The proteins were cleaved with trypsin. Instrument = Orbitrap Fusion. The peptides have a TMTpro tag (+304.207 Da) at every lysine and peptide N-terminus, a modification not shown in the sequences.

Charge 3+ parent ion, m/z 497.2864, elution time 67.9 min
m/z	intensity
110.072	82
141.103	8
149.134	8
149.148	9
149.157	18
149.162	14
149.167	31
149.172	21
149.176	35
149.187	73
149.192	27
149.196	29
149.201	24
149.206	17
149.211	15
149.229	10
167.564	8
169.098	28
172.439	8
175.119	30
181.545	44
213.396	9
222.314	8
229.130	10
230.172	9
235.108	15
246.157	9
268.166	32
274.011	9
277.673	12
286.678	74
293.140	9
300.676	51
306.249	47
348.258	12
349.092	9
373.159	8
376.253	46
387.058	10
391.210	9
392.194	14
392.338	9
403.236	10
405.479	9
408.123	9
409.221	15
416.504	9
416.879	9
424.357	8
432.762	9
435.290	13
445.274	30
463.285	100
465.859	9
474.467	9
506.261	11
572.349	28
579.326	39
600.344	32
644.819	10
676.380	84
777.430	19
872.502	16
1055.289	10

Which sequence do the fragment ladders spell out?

Neutral precursor mass: 1488.837 Da, from m/z 497.2864 at charge 3+.

With water plus a proton (19.018) as the starting point, the y ladder from the C-terminus reads:
y1 175.119: +156.101 = R
y2 246.157: +71.038 = A
y3 409.221: +163.064 = Y
y5 579.326: +170.105 = a gap that fits A + V, or G + L/I (order open)
y6 676.380: +97.054 = P
y7 777.430: +101.050 = T
Last y ion to MH+: 712.41 = a gap (residues unknown)

b series, read from the N-terminus, beginning at a proton (1.007):
b1 376.253: +375.246 = A with the terminal +304.21
b2 463.285: +87.032 = S
b3 600.344: +137.059 = H

From b 600.344, y 777.430 and the neutral mass: 113.08 = L/I

These steps get as far as ASHLTP<gap 170.105>YAR, leaving the gaps open. Leu and Ile weigh the same, so both are written L.

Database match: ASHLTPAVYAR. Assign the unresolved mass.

170.105 Da is AV, whose residues add up to 170.106.
Its calculated mass is 1488.837 Da, and the precursor gives 1488.837.

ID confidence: 0.99
Peak identities: 110.072 H immonium, 141.103 internal PA-CO, 169.098 internal PA, 175.119 y1, 229.130 y2-NH3, 235.108 internal YA, 246.157 y2, 268.166 internal PAV, 300.676 b3²⁺, 348.258 a1, 376.253 b1, 391.210 y3-H2O, 392.194 y3-NH3, 409.221 y3, 435.290 a2, 445.274 b2-H2O, 463.285 b2, 572.349 a3, 579.326 y5, 600.344 b3, 676.380 y6, 777.430 y7, 872.502 y8-H2O